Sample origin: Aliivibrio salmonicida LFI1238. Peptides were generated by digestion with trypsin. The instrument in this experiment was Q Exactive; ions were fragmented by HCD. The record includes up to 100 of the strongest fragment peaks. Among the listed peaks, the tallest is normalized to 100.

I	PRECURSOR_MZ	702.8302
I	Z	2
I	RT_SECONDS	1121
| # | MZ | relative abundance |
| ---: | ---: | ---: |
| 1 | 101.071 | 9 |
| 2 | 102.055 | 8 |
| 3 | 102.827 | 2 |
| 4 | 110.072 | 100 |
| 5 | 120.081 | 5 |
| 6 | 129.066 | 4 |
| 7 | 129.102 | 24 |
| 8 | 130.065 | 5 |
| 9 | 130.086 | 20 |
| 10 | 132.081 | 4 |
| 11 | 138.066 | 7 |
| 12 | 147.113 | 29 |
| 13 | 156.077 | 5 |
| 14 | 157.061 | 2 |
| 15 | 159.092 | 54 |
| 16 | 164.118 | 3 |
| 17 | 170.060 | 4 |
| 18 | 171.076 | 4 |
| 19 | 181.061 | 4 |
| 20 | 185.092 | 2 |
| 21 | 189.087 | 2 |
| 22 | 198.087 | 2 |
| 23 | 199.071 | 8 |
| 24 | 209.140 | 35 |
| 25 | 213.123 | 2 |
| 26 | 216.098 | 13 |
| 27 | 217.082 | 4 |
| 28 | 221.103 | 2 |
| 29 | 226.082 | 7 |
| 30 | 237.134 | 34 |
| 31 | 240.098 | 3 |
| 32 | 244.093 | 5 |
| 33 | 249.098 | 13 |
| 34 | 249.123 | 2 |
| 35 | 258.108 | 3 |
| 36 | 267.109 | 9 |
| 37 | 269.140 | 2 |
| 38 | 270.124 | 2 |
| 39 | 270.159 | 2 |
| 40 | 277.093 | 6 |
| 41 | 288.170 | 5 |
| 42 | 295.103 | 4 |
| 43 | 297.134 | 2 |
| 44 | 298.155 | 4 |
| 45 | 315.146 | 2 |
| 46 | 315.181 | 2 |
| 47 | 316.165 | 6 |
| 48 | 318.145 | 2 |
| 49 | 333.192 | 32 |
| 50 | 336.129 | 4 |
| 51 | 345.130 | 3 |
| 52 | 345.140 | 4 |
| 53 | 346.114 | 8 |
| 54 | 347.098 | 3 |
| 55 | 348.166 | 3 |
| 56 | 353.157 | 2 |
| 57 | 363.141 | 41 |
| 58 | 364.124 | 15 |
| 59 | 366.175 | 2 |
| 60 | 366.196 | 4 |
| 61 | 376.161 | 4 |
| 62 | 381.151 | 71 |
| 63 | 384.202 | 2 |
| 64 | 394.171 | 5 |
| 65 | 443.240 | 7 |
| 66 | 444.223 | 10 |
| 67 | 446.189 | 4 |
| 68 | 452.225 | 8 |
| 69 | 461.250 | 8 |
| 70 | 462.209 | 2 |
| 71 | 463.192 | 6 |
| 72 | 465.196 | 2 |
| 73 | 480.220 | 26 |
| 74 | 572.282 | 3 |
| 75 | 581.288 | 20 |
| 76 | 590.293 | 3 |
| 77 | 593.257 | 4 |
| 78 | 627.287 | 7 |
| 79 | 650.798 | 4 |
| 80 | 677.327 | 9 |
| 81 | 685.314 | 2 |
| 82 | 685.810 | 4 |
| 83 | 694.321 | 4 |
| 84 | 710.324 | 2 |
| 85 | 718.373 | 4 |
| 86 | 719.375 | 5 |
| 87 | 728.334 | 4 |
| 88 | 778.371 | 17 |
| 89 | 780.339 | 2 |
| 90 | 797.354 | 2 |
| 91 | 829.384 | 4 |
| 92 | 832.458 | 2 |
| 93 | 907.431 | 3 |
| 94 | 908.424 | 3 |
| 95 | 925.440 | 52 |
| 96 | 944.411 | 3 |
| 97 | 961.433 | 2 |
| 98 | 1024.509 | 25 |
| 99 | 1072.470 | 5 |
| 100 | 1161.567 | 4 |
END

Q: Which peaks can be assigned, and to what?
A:
147.113	y1 +K
333.192	y2 +W
461.250	y3 +Q
590.293	y4 +E
677.327	y5 +S
778.371	y6 +T
925.440	y7 +F
1024.509	y8 +V
1161.567	y9 +H
581.288	y9²⁺
244.093	b2 +NE
381.151	b3 +H
480.220	b4 +V
627.287	b5 +F
728.334	b6 +T
944.411	b8 +SE
1072.470	b9 +Q
129.102	y1-H2O
130.086	y1-NH3
315.181	y2-H2O
316.165	y2-NH3
443.240	y3-H2O
444.223	y3-NH3
572.282	y4-H2O
907.431	y7-H2O
226.082	b2-H2O
363.141	b3-H2O
364.124	b3-NH3
462.209	b4-H2O
463.192	b4-NH3
710.324	b6-H2O
797.354	b7-H2O
216.098	a2
353.157	a3
452.225	a4
694.321	parent-NH3²⁺
171.076	internal TS-H2O
189.087	internal TS
199.071	internal SE-H2O
209.140	internal HV-CO
217.082	internal SE
237.134	internal HV
240.098	internal EQ-H2O
249.098	internal EH-H2O
249.123	internal FT
258.108	internal EQ
267.109	internal EH
315.146	internal QW
345.140	internal SEQ
348.166	internal EHV-H2O
366.175	internal EHV
384.202	internal HVF
446.189	internal TSEQ
465.196	internal FTSE
101.071	immonium Q
102.055	immonium E
110.072	immonium H
120.081	immonium F
159.092	immonium W

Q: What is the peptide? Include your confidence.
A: NEHVFTSEQWK, probability 99%

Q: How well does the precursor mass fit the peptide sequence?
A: The calculated m/z comes out at 702.8308, for an error of -0.8 ppm.

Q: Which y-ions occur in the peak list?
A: y1, y2, y3, y4, y5, y6, y7, y8 and y9.